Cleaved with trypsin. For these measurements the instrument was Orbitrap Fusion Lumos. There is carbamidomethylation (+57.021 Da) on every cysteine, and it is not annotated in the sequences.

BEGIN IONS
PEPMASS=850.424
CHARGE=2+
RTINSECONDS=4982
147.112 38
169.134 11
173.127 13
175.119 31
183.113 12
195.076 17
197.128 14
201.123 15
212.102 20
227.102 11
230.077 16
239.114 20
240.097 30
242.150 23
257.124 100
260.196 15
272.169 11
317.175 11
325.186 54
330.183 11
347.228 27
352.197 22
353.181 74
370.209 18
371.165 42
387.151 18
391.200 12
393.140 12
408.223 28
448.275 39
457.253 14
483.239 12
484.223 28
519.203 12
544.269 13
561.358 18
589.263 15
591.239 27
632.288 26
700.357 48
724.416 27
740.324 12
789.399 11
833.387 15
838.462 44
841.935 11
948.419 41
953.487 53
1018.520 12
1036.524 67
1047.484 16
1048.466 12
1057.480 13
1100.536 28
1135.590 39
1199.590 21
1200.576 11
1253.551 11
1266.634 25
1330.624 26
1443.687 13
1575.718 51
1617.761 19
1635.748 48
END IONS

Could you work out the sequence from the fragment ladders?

The neutral mass is 1698.833 Da for the 2+ precursor at m/z 850.424.

Start at 19.018 (water plus a proton) and follow the y series from the C-terminus:
y1 147.112: +128.094 = K
y2 260.196: +113.084 = L/I
y3 347.228: +87.032 = S
y4 448.275: +101.047 = T
y5 561.358: +113.083 = L/I
y6 724.416: +163.058 = Y
y7 838.462: +114.046 = N
y8 953.487: +115.025 = possibly D
y9 1100.536: +147.049 = M(+15.99)
y10 1199.590: +99.054 = V
y11 1330.624: +131.034 = M
Remaining mass between the last y ion and MH+: 369.22 = an unread stretch

b series, reading in from the N-terminus, initial value a proton (1.007):
b(n) 257.124: +256.117 = possibly Q + Q
b(n) 370.209: +113.085 = L/I

Reading, N- to C-terminus: [256.117]LMVM(+15.99)[115.025]NYLTSLK (unresolved stretches are given as masses). L = Leu or Ile.

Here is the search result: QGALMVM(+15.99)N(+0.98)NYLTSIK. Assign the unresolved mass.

The gap of 256.117 is QGA, calculated 256.117.
The gap of 115.025 is N(+0.98), calculated 115.027.
Calculated mass 1698.832 Da; observed 1698.833 Da.

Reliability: 95%
Assigned peaks: y1 at 147.112 | y2 at 260.196 | y3 at 347.228 | y4 at 448.275 | y5 at 561.358 | y6 at 724.416 | y7 at 838.462 | y8 at 953.487 | y9 at 1100.536 | y10 at 1199.590 | y11 at 1330.624 | b3 at 257.124 | b4 at 370.209 | y9-CH4SO at 1036.524 | y10-CH4SO at 1135.590 | y11-CH4SO at 1266.634 | b3-H2O at 239.114 | b3-NH3 at 240.097 | b4-H2O at 352.197 | b4-NH3 at 353.181 | b5-H2O at 483.239 | b5-NH3 at 484.223 | internal GAL at 242.150 | internal N(+0.98)NY at 393.140